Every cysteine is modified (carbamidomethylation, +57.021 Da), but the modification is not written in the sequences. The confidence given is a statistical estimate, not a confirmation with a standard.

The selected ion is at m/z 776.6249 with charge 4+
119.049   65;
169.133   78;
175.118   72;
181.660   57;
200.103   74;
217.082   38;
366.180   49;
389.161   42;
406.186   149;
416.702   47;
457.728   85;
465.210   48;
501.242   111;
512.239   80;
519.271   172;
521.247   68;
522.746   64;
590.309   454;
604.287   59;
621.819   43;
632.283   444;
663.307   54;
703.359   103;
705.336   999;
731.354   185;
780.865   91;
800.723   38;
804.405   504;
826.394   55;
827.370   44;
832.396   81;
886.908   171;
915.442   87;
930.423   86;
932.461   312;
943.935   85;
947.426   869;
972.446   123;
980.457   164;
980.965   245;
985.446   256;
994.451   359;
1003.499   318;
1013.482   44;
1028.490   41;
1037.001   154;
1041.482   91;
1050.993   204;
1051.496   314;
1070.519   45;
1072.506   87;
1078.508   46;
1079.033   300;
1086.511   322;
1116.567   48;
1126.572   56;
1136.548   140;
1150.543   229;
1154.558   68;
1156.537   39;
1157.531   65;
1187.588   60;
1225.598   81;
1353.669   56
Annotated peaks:
- y1, 175.118
- y3, 406.186
- y4, 519.271
- y5, 590.309
- y6, 705.336
- y7, 804.405
- y8, 932.461
- y9, 1003.499
- y17(2+), 980.965
- y19(2+), 1079.033
- y20(2+), 1136.548
- b5, 501.242
- b6, 632.283
- b7, 731.354
- b7(2+), 366.180
- b8, 832.396
- b8(2+), 416.702
- b9, 947.426
- b10(2+), 522.746
- b14(2+), 780.865
- b16(2+), 886.908
- b17(2+), 943.935
- b18(2+), 994.451
- b18(3+), 663.307
- b19(2+), 1050.993
- b20(2+), 1086.511
- b21(2+), 1150.543
- y3-NH3, 389.161
- y8-NH3, 915.442
- y8-H2O(2+), 457.728
- y17-NH3(2+), 972.446
- y19-NH3(2+), 1070.519
- b9-H2O(2+), 465.210
- b18-H2O(2+), 985.446
- a6, 604.287
- a7, 703.359
- internal-AQ, 200.103
- internal-SE, 217.082
- b19(2+) M+1, 1051.496
Peptide candidates:
* RSEAGMVTDPVTCRPDNTLAQVDALCAR	almost certain
Chemical formula: C125H211N41O45S3; Precursor mass error: +1.9 ppm; Intensity explained: 83%; Backbone bonds with an ion: 19 of 27; Protein's organism: Mycobacterium tuberculosis; Measured neutral mass: 3102.470 Da

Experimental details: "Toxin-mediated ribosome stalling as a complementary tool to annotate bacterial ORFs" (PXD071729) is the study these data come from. The biological material was derived from Mycobacterium tuberculosis H37Rv. Protein digestion was performed with trypsin. The peptides were measured on Orbitrap Eclipse.